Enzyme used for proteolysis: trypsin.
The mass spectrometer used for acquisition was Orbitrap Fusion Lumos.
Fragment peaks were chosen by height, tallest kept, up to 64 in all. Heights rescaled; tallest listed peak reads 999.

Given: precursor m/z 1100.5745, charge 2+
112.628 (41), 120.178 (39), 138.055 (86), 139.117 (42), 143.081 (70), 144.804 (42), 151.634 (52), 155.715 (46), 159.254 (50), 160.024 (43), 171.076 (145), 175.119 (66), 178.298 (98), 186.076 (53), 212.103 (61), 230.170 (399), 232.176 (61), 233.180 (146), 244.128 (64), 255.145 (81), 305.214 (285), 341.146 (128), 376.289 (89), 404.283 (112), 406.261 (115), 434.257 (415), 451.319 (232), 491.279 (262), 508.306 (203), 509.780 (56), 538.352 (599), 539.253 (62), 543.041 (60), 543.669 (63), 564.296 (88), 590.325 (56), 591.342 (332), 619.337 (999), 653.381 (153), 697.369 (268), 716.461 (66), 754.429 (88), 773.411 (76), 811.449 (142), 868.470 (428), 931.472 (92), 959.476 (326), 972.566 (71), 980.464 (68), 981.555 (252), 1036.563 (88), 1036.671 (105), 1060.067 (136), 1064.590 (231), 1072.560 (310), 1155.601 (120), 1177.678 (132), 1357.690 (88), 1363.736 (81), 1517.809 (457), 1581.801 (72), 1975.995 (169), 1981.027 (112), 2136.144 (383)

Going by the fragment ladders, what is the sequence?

The neutral mass calculated from the precursor m/z 1100.5745 and charge 2+ is 2199.134 Da.

y-ion series, C-terminus onward, starting at 19.018 (water plus a proton):
y1 451.319: +432.301 = K(+304.21)
y2 538.352: +87.033 = S
y3 653.381: +115.029 = D
y4 754.429: +101.048 = T
y5 811.449: +57.020 = G
y6 868.470: +57.021 = G
y7 981.555: +113.085 = L/I
y ion 1581.801: +600.246 = an unread stretch
From the end of the y ladder to the whole peptide (MH+): 618.34 = perhaps Q + W, after taking off the terminal +304.21 (order unknown)

b fragments, read from the N-terminus, starting with one proton (1.007):
b1 434.257: +433.250 = E with the terminal +304.21
b2 491.279: +57.022 = G
b3 619.337: +128.058 = Q
b5 773.411: +154.074 = perhaps G + P (order unknown)
b ion 959.476: +186.065 = perhaps W, or A + D, or E + G (order unknown)
b ion 1072.560: +113.084 = L/I

From b 1072.560, y 981.555 and the neutral mass: 147.03 = M(+15.99)

Together the steps give [TMTpro]-EGQ[gap 154.074][gap 186.065]LM[Oxidation]LGGTDSK[TMTpro], with each open stretch written as its mass. Any L could be I.

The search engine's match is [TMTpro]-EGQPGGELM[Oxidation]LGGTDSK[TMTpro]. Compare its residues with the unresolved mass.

154.074 Da is PG, whose residues add up to 154.074.
186.065 Da is GE, whose residues add up to 186.064.
Total: 2199.134 Da calculated, 2199.134 Da from the precursor.

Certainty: 99%
Explained peaks: {"b3": 619.337, "y2": 538.352, "y13-CH4SO": 1517.809, "y6": 868.470, "b1": 434.257, "a3": 591.342, "b7": 959.476, "b8": 1072.560, "cleaved tag": 305.214, "b2": 491.279, "y7": 981.555, "y1": 451.319, "y8-CH4SO": 1064.590, "y3": 653.381, "y5": 811.449, "y9-CH4SO": 1177.678, "int. PGGE": 341.146, "b9-CH4SO": 1155.601, "a1": 406.261, "y4": 754.429, "y11-CH4SO": 1363.736, "b5": 773.411, "y13": 1581.801, "int. PGG": 212.103}